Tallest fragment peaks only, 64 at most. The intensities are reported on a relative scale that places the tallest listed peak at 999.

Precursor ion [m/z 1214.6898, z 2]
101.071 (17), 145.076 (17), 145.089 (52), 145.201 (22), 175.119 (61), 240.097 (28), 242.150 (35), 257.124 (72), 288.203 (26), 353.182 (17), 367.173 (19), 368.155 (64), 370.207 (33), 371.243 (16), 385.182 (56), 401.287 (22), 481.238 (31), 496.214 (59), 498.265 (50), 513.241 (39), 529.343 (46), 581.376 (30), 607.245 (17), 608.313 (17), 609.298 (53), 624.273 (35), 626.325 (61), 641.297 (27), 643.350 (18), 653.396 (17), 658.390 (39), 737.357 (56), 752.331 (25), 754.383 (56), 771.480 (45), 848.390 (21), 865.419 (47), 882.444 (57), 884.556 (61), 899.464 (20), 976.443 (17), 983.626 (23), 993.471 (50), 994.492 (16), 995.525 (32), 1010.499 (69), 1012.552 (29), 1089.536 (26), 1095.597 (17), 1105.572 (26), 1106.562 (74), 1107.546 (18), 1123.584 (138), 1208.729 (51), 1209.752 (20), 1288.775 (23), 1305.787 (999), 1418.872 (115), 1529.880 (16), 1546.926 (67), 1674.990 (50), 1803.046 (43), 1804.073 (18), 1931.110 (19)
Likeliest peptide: LQQQQQQQLPPQVLLEQLLR, 99%
Modified residues: none; Chemical formula: C107H182N32O32; Theoretical neutral mass: 2427.3598 Da; Precursor error: +2.2 ppm; Backbone bonds with an ion: 16 of 19; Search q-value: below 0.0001; Source protein: GYF domain-containing protein (AXG93_1962s1710, A0A176WEG7); Protein's organism: Marchantia polymorpha; Observed mass: 2427.365 Da; Order not fixed by the main ion series: L1-Q2, P11-Q12
Explained peaks:
175.119  y1+
288.203  y2+
401.287  y3+
529.343  y4+
658.390  y5+
884.556  y7+
983.626  y8+
1208.729  y10+
1305.787  y11+
653.396  y11++
1418.872  y12+
1546.926  y13+
1674.990  y14+
1803.046  y15+
1931.110  y16+
242.150  b2+
370.207  b3+
498.265  b4+
626.325  b5+
754.383  b6+
882.444  b7+
1010.499  b8+
1123.584  b9+
353.182  b3-NH3+
481.238  b4-NH3+
608.313  b5-H2O+
609.298  b5-NH3+
737.357  b6-NH3+
865.419  b7-NH3+
993.471  b8-NH3+
1105.572  b9-H2O+
1106.562  b9-NH3+
257.124  internal-QQ
385.182  internal-QQQ
513.241  internal-QQQQ
101.071  imm. Q

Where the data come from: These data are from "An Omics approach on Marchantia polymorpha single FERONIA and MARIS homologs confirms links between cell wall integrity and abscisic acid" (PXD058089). Taxon: Marchantia polymorpha. Sample details: run type: fraction series; material: thallus with rhizoids; pooled conditions: Tak-1, Tak-2, Mpfer-1, Mpmri-1; extract: strong cation exchange fractionation; fraction: SCX fraction 8. Protease used: trypsin. Acquisition details: instrument Q Exactive Plus, fragmentation HCD.